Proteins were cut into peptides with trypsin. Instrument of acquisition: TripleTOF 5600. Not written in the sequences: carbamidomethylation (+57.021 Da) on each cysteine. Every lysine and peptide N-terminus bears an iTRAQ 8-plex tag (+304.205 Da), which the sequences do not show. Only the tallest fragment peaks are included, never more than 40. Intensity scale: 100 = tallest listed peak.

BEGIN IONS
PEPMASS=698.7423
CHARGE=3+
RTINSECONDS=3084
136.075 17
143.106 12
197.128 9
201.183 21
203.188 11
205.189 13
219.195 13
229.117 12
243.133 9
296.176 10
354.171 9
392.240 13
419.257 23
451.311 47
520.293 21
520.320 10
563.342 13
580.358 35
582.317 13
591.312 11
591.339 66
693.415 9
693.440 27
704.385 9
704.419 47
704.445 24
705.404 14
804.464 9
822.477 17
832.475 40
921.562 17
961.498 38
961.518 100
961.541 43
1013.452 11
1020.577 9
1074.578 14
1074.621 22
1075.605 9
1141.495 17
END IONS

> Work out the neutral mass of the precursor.
The m/z less the proton mass (1.00728), all multiplied by 3, is 2093.205 Da.

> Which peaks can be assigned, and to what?
451.311 -> y1 | 580.358 -> y2 | 693.440 -> y3 | 822.477 -> y4 | 921.562 -> y5 | 392.240 -> b1 | 520.293 -> b2 | 591.339 -> b3 | 704.419 -> b4 | 832.475 -> b5 | 961.518 -> b6 | 1074.621 -> b7 | 804.464 -> y4-H2O | 563.342 -> a3 | 229.117 -> int(VE) | 243.133 -> int(EL)

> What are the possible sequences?
SQALQELVVELEK
Assignment confidence: very strong, 99%

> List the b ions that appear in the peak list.
b1, b2, b3, b4, b5, b6 and b7.